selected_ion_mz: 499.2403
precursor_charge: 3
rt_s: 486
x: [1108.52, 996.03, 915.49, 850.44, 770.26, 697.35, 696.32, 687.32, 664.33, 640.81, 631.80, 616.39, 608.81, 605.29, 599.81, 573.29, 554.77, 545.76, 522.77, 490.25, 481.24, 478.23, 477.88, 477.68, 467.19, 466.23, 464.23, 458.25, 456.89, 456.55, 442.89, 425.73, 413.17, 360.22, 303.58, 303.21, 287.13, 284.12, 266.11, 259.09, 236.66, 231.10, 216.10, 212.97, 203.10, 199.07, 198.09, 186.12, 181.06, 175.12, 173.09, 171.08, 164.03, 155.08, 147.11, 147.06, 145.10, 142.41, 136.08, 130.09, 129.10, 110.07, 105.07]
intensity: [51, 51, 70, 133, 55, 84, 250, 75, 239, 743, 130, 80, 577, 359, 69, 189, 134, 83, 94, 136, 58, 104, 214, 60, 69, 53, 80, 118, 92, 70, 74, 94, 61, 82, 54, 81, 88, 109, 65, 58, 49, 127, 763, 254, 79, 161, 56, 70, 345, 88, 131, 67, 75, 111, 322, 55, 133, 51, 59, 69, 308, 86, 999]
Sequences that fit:
* SQATEESM(+15.99)KQNVK, probability 0.99
Intensity explained: 53%
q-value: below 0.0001
Protein's organism: Bos taurus
Measured neutral mass: 1494.699 Da
Interpreted peaks: y1-18 129.10 | y1-17 130.09 | y1 147.11 | b2-18 198.09 | b2-17 199.07 | b2 216.10 | b3 287.13 | y3 360.22 | y7^2 425.73 | y8-64^2 458.25 | y8-18^2 481.24 | y8^2 490.25 | y9-64^2 522.77 | y9-18^2 545.76 | y9^2 554.77 | y10-64^2 573.29 | y10^2 605.29 | y11-64^2 608.81 | y5 616.39 | y11-18^2 631.80 | y11^2 640.81 | y12-17^2 696.32 | y7 850.44 | y8-64 915.49 | y9 1108.52

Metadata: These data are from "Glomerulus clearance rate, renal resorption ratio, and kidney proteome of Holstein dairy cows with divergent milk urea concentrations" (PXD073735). Organism(s): Bos taurus. Sample details: strain: German Holstein; material: kidney cortex and medulla; medium: total mixed ration, 15% crude protein. Peptides were generated by digestion with trypsin. The measurements were made on Q Exactive HF.